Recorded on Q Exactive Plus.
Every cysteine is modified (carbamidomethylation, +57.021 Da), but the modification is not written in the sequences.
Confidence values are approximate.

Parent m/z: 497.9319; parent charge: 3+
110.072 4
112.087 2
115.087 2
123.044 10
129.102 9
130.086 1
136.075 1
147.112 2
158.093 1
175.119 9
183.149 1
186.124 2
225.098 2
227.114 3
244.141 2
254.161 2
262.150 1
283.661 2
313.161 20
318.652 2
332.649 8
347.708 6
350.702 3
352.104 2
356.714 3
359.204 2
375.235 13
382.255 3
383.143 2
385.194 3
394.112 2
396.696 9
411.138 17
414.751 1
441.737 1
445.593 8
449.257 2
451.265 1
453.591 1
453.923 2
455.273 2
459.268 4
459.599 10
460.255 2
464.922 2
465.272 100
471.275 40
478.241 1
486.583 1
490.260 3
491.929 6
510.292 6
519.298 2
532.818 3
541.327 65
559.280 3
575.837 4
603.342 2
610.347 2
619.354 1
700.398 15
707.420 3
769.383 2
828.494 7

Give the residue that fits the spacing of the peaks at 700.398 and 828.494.
Taking the difference yields 128.096, in agreement with lysine (K), residue mass 128.095.

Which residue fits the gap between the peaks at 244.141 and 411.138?
The gap equals 166.997 and corresponds to serine (S) with phosphorylation, which has a residue mass of 166.998.

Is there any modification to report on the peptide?
Yes, the peptide has phosphorylation on S3.

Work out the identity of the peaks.
112.09 (immonium R-NH3), 158.09 (y1-NH3), 175.12 (y1), 227.11 (b2-NH3), 244.14 (b2), 254.16 (int(PR)), 283.66 (b5-H3PO4^2), 313.16 (b3-H3PO4), 332.65 (b5^2), 347.71 (b6-H3PO4^2), 350.70 (y6^2), 375.24 (y3), 382.26 (int(PRK)), 383.14 (a3), 394.11 (b3-NH3), 396.70 (b6^2), 411.14 (b3), 414.75 (y7^2), 465.27 (precursor-H3PO4^3), 490.26 (y4), 491.93 (precursor-H2O^3), 510.29 (b9-H3PO4^2), 532.82 (y9-NH3^2), 541.33 (y9^2), 559.28 (b9^2), 575.84 (y10-H3PO4^2), 603.34 (y5), 610.35 (b11-H3PO4^2), 700.40 (y6), 707.42 (int(PRKPID)), 828.49 (y7)

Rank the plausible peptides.
SRS[+79.9663]PRKPIDSLR (99%)

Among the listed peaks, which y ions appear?
y1, y3, y4, y5, y6, y7 and y9.